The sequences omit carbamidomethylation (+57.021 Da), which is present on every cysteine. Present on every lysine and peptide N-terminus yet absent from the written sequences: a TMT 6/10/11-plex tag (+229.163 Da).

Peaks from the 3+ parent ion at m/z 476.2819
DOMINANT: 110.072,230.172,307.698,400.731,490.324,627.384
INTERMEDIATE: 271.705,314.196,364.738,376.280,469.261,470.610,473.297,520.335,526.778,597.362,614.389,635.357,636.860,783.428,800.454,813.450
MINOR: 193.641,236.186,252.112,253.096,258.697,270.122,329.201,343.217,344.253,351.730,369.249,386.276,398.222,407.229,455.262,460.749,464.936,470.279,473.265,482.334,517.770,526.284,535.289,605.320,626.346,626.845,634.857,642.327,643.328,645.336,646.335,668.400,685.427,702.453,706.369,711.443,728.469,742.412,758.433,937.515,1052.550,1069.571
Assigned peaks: 490.324 = b2, 230.172 = intact tag, 376.280 = y1, 470.610 = parent-NH3+++, 469.261 = y6++, 470.279 = parent-H2O+++, 460.749 = y6-NH3++, 937.515 = y6
Assignment: FIFGPEMK (prob. 0.65)

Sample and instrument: Sample species: Desulfitobacterium hafniense DCB-2. Experimental condition: strain: DCB-2; material: cells; extract: OFF-Gel peptide fraction; fraction: 09. Digestion protease: trypsin. How were the spectra acquired? On Orbitrap Fusion Lumos, using HCD.